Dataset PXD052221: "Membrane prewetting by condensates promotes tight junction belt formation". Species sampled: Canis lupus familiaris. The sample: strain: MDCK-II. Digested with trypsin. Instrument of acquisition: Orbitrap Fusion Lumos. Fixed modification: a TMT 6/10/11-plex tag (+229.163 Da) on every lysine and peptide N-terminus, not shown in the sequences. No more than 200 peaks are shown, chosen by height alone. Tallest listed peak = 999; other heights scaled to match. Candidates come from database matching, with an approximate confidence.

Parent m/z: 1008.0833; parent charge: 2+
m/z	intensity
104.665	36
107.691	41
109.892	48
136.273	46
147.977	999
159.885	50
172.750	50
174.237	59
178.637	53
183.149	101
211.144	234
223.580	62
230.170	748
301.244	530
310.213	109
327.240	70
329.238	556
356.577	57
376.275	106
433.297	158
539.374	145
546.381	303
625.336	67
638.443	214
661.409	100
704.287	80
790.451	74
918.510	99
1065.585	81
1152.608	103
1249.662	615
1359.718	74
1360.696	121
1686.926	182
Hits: {"VPIVQPSFGAEDLGK": 0.99}
Modifications: only the fixed ones; Formula: C87[13C]8H153N19[15N]2O26; Mass error: +0.8 ppm; Backbone bonds with an ion: 12 of 14; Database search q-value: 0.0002; Organism: Canis lupus; Neutral mass: 2014.152 Da; Order not fixed by the main ion series: P2-I3, G9-A10
Assignments:
  376.275 y1
  433.297 y2
  546.381 y3
  661.409 y4
  790.451 y5
  918.510 y7
  1065.585 y8
  1152.608 y9
  1249.662 y10
  625.336 y10^2+
  1686.926 y14
  329.238 b1
  539.374 b3
  638.443 b4
  1359.718 y11-H2O
  1360.696 y11-NH3
  301.244 a1
  183.149 internal PI-CO
  211.144 internal PI
  310.213 internal PIV
  230.170 cleaved tag